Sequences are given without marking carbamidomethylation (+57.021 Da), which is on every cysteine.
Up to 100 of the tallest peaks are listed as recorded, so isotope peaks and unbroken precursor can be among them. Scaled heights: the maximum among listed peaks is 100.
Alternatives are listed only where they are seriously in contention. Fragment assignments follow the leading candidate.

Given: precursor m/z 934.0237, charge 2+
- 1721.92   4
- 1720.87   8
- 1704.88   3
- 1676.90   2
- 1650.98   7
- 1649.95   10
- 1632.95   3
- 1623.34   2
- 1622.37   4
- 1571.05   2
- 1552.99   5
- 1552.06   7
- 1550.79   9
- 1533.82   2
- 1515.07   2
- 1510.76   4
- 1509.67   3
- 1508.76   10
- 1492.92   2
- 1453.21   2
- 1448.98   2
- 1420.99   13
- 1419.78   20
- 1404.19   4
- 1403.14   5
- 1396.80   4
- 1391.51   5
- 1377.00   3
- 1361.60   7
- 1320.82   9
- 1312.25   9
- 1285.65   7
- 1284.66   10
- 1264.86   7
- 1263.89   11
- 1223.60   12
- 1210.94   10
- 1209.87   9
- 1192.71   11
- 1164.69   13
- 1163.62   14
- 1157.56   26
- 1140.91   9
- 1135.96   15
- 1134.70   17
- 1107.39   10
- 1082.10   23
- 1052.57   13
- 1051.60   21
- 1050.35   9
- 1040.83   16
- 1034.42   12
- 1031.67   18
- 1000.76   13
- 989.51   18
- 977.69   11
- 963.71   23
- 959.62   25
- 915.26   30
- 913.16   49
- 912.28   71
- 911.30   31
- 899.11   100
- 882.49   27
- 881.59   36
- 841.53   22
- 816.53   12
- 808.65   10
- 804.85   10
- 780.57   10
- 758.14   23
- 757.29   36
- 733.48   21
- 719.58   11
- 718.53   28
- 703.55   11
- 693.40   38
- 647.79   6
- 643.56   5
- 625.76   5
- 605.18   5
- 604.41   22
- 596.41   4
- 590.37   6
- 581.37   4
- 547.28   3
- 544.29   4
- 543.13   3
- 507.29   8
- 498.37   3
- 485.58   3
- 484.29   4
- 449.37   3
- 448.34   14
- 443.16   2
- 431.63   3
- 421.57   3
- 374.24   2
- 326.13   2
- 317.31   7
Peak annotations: 317.31: y(3); 448.34: y(4); 547.28: y(5); 604.41: y(6); 733.48: y(7); 1051.60: y(9); 1164.69: y(10); 590.37: b(5); 703.55: b(6); 816.53: b(7); 963.71: b(8); 1134.70: b(9); 1320.82: b(11); 1419.78: b(12); 1550.79: b(13); 1649.95: b(14); 1720.87: b(15); 1533.82: b(13)-NH3; 1632.95: b(14)-NH3; 449.37: y(4) iso1; 1052.57: y(9) iso1; 1650.98: b(14) iso1; 1721.92: b(15) iso1
Likeliest peptide: IAIYELLFK[+43.0058]EGVMVAK (confidence 90%)
Chemical formula: C88H143N19O23S
Theoretical neutral mass: 1866.0325 Da
Precursor error: +0.2 ppm
Intensity explained: 21%
Bonds covered: 11 of 15
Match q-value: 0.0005
Neutral mass: 1866.033 Da
Order not shown by the fragments: I1-E5

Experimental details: The study's record names Homo sapiens and Mus musculus. Sample details: method: CID, ion trap MS/MS peak list (MaxQuant). Protein digestion was performed with trypsin. MS2 resolution: low (0.5 m/z tolerance).